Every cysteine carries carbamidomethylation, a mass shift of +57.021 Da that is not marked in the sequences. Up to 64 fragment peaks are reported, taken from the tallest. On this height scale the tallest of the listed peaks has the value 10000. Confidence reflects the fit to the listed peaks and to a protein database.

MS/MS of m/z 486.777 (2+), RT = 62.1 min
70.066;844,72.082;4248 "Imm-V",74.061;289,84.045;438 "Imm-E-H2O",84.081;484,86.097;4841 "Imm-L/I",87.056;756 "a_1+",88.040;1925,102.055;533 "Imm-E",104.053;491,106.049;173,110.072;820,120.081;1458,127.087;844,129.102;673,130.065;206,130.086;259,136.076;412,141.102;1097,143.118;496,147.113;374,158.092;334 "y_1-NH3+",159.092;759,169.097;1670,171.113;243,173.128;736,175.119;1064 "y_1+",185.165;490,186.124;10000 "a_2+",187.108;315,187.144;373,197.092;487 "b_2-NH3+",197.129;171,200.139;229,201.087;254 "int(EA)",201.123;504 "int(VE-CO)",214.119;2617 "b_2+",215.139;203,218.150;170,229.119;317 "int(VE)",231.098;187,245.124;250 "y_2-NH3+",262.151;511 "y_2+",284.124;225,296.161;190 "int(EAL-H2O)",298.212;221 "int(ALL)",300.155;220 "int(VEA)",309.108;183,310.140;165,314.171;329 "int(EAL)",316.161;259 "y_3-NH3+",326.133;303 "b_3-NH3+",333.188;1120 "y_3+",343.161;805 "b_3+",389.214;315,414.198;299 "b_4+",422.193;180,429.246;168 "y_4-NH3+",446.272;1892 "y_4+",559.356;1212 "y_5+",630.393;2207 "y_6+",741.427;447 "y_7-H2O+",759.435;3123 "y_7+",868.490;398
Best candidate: NVEALLASR - very strong
Modified residues: none; Share of listed intensity explained: 69%; Bond coverage: 7 of 8; Protein: Major vault protein (mvp, A0A8C4DMN4); Protein positions: 457-465; Neutral mass: 971.539 Da

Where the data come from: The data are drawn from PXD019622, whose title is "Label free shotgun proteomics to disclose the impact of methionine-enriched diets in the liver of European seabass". The sample originates from Dicentrarchus labrax. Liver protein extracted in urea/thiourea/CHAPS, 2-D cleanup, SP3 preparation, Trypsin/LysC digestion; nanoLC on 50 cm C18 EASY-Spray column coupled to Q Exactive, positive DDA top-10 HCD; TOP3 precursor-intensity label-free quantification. Sample conditions: material: liver; time: 85 days of feeding. Digestion protease: trypsin. MS used: Q Exactive.